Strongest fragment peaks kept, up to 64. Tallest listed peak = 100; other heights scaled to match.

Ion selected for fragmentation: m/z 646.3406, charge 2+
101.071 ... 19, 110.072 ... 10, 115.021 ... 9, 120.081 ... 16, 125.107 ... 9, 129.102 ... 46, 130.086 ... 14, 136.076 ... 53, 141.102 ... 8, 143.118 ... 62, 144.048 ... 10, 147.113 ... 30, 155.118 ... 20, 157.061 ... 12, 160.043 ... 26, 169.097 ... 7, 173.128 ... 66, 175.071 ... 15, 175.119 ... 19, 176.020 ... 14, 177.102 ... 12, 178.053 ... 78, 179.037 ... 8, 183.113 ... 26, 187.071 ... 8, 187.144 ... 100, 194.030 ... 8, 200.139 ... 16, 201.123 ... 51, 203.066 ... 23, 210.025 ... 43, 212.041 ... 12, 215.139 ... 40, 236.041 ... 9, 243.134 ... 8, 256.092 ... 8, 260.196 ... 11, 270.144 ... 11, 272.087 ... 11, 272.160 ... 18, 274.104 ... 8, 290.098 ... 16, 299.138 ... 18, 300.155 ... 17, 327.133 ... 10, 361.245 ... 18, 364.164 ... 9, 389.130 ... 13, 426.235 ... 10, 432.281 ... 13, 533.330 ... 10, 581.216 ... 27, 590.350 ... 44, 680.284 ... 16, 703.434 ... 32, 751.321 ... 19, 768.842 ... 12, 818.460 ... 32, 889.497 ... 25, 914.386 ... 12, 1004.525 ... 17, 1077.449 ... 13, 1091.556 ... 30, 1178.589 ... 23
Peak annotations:
* 147.11 = y1 +K
* 260.20 = y2 +I
* 361.25 = y3 +T
* 432.28 = y4 +A
* 533.33 = y5 +T
* 590.35 = y6 +G
* 703.43 = y7 +L
* 818.46 = y8 +D
* 889.50 = y9 +A
* 1004.53 = y10 +D
* 1091.56 = y11 +S
* 1178.59 = y12 +S
* 201.12 = b2 +LS
* 129.10 = y1-H2O
* 130.09 = y1-NH3
* 183.11 = b2-H2O
* 270.14 = b3-H2O
* 173.13 = a2
* 256.09 = int SDA-H2O
* 272.09 = int SSD-H2O
* 272.16 = int LGT
* 274.10 = int SDA
* 290.10 = int SSD
* 300.16 = int ADL
* 389.13 = int SDAD
Assignment: LSSDADLGTATIK
Match confidence: 0.99
Competing matches: none
Molecular formula: C54H94N14O22 | Monoisotopic mass: 1290.6667 Da | Intensity explained: 42% | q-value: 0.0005 | Residues the ladder does not order: none

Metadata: The sample was prepared from Macrostomum lignano. The sample: strain: DV1; material: adhesive footprints. The proteins underwent trypsin digestion. The instrument was Q Exactive, and the fragmentation method was HCD.